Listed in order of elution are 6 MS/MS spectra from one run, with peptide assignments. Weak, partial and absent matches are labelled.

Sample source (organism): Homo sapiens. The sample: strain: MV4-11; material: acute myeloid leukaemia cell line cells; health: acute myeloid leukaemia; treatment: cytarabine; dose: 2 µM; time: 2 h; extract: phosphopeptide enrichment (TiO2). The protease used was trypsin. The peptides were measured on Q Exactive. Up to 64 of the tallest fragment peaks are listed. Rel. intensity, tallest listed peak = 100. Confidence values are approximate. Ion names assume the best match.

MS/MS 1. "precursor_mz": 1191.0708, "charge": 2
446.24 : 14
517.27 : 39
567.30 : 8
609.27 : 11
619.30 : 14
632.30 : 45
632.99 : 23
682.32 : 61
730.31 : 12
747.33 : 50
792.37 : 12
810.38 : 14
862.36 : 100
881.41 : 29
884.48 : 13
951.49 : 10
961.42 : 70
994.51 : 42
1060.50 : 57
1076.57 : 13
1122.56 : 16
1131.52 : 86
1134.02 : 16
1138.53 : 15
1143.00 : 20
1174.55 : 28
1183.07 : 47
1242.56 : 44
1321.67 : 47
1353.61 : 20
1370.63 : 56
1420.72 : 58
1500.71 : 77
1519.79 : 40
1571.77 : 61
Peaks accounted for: 446.24 [y4+] | 517.27 [y5+ +A] | 632.30 [y6+ +D] | 747.33 [y7+ +D] | 862.36 [y8+ +D] | 961.42 [y9+ +V] | 1060.50 [y10+ +V] | 1131.52 [y11+ +A] | 1500.71 [y14+ +LQQ] | 1571.77 [y15+ +A] | 567.30 [b4+] | 682.32 [b5+ +D] | 810.38 [b6+ +Q] | 881.41 [b7+ +A] | 994.51 [b8+ +L] | 1122.56 [b9+ +Q] | 1321.67 [b11+ +QA] | 1420.72 [b12+ +V] | 1519.79 [b13+ +V] | 730.31 [y7-NH3+] | 1242.56 [y12-NH3+] | 1370.63 [y13-NH3+] | 792.37 [b6-H2O+]
Leading candidate: KQFYDQALQQAVVDDDANNAK (0.99)
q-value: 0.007
Protein's organism: Homo sapiens
Termini: one end was not made by the enzyme

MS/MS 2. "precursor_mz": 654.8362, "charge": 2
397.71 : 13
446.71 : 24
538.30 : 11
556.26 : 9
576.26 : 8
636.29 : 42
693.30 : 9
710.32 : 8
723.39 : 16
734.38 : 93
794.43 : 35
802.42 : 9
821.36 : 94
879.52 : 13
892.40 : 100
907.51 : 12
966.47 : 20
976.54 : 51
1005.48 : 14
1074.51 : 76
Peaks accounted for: 636.29 [b5+] | 693.30 [b6+ +G] | 821.36 [b7+ +Q] | 892.40 [b8+ +A] | 446.71 [b8++] | 1005.48 [b9+ +I] | 723.39 [b7-H3PO4+] | 794.43 [b8-H3PO4+] | 907.51 [b9-H3PO4+] | 1074.51 [b10-H2O+]
Leading candidate: RLS[Phospho]AQGQAISVV (0.85)
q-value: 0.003
Protein's organism: Homo sapiens
Termini: one end was not made by the enzyme

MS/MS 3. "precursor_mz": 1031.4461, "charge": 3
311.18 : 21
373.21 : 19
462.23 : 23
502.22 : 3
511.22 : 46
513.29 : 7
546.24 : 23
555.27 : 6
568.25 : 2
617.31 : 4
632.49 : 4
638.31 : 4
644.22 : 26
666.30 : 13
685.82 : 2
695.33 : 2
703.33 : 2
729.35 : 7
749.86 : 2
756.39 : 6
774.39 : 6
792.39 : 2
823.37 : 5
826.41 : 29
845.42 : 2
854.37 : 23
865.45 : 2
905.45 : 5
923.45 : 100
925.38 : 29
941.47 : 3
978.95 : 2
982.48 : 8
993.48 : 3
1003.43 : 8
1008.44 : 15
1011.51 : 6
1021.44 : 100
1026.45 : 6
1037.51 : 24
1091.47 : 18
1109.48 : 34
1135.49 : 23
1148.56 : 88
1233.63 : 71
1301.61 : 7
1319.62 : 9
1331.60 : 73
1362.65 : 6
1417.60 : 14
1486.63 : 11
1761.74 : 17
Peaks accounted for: 1021.44 [y9+] | 511.22 [y9++] | 1135.49 [y10+ +N] | 568.25 [y10++] | 1331.60 [y12+ +PV] | 666.30 [y12++] | 644.22 [b6+] | 854.37 [b8+ +PL] | 925.38 [b9+ +A] | 1026.45 [b10+ +T] | 1417.60 [b13+ +T[Phospho]PL] | 1761.74 [b16+ +SQE] | 513.29 [y5-H3PO4+] | 729.35 [y7-H3PO4+] | 826.41 [y8-H3PO4+] | 923.45 [y9-H3PO4+] | 1003.43 [y9-H2O+] | 462.23 [y9-H3PO4++] | 502.22 [y9-H2O++] | 1037.51 [y10-H3PO4+] | 1233.63 [y12-H3PO4+] | 617.31 [y12-H3PO4++] | 1362.65 [y13-H3PO4+] | 546.24 [b6-H3PO4+] | 756.39 [b8-H3PO4+] | 1008.44 [b10-H2O+] | 1109.48 [b11-H3PO4+] | 1319.62 [b13-H3PO4+] | 1486.63 [b14-H2O+]
Leading candidate: HGGS[Phospho]PQPLATT[Phospho]PLSQEPVNPPSEAS[Phospho]PTR (0.75); alternatively HGGS[Phospho]PQPLATT[Phospho]PLSQEPVNPPSEASPT[Phospho]R (0.10)
The doubt is over which residue is modified.
Protein's organism: Homo sapiens

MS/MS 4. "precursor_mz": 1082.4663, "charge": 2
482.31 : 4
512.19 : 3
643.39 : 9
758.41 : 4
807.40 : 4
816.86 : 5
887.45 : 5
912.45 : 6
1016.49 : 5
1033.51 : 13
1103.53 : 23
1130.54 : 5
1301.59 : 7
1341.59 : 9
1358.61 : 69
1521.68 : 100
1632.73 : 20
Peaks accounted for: 643.39 [y7+] | 758.41 [y8+ +D] | 887.45 [y9+ +E] | 1016.49 [y10+ +E] | 1103.53 [y11+ +S] | 1301.59 [y13-H3PO4+] | 1358.61 [y14-H3PO4+] | 1521.68 [y15-H3PO4+]
Leading candidate: TMALQYGS[Phospho]ESEEDAALAAAR (0.85)
Protein's organism: Homo sapiens
Termini: one end was not made by the enzyme

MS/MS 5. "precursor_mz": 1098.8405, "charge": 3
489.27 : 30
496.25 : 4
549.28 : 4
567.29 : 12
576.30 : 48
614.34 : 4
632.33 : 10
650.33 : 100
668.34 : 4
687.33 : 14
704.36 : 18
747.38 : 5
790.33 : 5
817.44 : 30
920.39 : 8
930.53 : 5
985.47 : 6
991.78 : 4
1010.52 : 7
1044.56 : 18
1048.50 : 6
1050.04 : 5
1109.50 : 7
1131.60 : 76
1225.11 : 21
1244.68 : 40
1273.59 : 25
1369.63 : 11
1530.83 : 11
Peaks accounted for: 489.27 [y5+] | 576.30 [y6+ +S] | 704.36 [y7+ +Q] | 817.44 [y8+ +L] | 930.53 [y9+ +L] | 1044.56 [y10+ +N] | 1131.60 [y11+ +S] | 1244.68 [y12+ +L] | 1273.59 [y25++] | 496.25 [b5+] | 567.29 [b6+ +A] | 687.33 [y7-NH3+] | 614.34 [y12-NH3++] | 549.28 [b6-H2O+] | 650.33 [b7-H3PO4+] | 747.38 [b8-H3PO4+] | 790.33 [b16-H3PO4++]
Leading candidate: HSVTAAT[Phospho]PPPS[Phospho]PTSGESGDLLSNLLQSPSSAK isolated at M+1 (0.20); alternatively HSVTAATPPPS[Phospho]PTS[Phospho]GESGDLLSNLLQSPSSAK isolated at M+1 (0.20); alternatively HSVTAATPPPS[Phospho]PTSGES[Phospho]GDLLSNLLQSPSSAK isolated at M+1 (0.20); alternatively HSVTAATPPPS[Phospho]PT[Phospho]SGESGDLLSNLLQSPSSAK isolated at M+1 (0.10)
The doubt is over which residue is modified.

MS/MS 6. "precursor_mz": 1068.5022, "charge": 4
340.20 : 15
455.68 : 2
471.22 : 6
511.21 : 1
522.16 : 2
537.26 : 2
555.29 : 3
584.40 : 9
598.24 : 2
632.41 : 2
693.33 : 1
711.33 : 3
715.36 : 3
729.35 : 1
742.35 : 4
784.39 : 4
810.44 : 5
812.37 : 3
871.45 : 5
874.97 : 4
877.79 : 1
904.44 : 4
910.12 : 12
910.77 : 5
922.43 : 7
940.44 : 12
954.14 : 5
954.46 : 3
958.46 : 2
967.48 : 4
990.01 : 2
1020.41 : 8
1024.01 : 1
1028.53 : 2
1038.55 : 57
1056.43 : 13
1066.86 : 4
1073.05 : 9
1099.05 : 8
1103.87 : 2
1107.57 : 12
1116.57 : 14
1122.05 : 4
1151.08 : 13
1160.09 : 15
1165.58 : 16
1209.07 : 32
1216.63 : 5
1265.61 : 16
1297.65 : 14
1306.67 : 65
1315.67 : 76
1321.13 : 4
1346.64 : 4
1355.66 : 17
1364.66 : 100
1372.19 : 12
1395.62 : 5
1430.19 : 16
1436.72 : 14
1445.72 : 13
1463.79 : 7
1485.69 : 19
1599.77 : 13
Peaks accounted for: 1463.79 [y14+] | 810.44 [y15++ +R] | 874.97 [y16++ +E] | 990.01 [y18++ +TE] | 1038.55 [y19++ +P] | 1122.05 [y20++ +S[Phospho]] | 1209.07 [y22++ +SS] | 1265.61 [y23++ +L] | 1364.66 [y25++ +PT] | 910.12 [y25+++] | 1056.43 [b10+] | 1395.62 [b13+ +PIE] | 1073.05 [y20-H3PO4++] | 1116.57 [y21-H3PO4++] | 1160.09 [y22-H3PO4++] | 1216.63 [y23-H3PO4++] | 1315.67 [y25-H3PO4++] | 1355.66 [y25-H2O++] | 522.16 [b5-H2O+] | 729.35 [b8-H3PO4+] | 958.46 [b10-H3PO4+] | 1297.65 [b13-H3PO4+]
Leading candidate: SSS[Phospho]PTSSLTQPIEM[Oxidation]PTLSSS[Phospho]PTEERPTVGPGQQDNPLLK isolated at M+1 (0.50); alternatively SS[Phospho]SPTSSLTQPIEM[Oxidation]PTLSSS[Phospho]PTEERPTVGPGQQDNPLLK isolated at M+1 (0.10); alternatively S[Phospho]SSPTSSLTQPIEM[Oxidation]PTLSSS[Phospho]PTEERPTVGPGQQDNPLLK isolated at M+1 (0.10); alternatively SSSPTS[Phospho]SLTQPIEM[Oxidation]PTLSSS[Phospho]PTEERPTVGPGQQDNPLLK isolated at M+1 (0.05)
The doubt is over which residue is modified.